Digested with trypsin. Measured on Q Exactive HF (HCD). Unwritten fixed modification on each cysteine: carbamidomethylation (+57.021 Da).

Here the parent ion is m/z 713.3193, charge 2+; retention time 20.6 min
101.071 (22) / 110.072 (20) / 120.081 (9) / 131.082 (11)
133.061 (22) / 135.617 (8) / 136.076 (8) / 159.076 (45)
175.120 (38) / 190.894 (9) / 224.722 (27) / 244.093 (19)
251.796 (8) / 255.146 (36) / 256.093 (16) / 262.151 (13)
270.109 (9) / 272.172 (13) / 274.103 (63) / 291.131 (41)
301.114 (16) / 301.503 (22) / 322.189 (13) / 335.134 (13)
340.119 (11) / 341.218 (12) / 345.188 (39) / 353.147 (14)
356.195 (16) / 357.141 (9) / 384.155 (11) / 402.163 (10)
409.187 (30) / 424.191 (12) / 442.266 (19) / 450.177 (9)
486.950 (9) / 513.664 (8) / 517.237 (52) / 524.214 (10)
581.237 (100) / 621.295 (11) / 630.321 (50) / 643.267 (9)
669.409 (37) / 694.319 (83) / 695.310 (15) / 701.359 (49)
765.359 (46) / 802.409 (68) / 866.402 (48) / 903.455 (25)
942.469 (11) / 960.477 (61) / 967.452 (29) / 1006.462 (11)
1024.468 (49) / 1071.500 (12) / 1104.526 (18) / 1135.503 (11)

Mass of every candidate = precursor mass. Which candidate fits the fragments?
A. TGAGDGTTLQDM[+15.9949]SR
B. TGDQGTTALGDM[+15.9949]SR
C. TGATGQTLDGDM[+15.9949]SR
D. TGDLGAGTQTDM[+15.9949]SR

Option B.

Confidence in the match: 99%
Assignments: {"y(5)": 581.24, "y(6)": 694.32, "y(8)-CH4SO": 802.41, "b(3)": 274.10, "y(10)-CH4SO": 960.48, "y(5)-CH4SO": 517.24, "y(6)-CH4SO": 630.32, "y(7)-CH4SO": 701.36, "y(10)": 1024.47, "y(8)": 866.40, "y(7)": 765.36, "b(2)": 159.08, "y(3)-CH4SO": 345.19, "y(1)": 175.12, "y(3)": 409.19, "y(9)": 967.45, "y(9)-CH4SO": 903.46, "immonium Q": 101.07, "int. DQ": 244.09, "b(3)-H2O": 256.09, "int. GDQ": 301.11, "y(2)": 262.15, "b(4)-H2O": 384.16, "a(2)": 131.08, "y(10)-H2O": 1006.46, "y(11)-NH3": 1135.50, "y(4)": 524.21, "b(4)": 402.16, "b(7)-H2O": 643.27}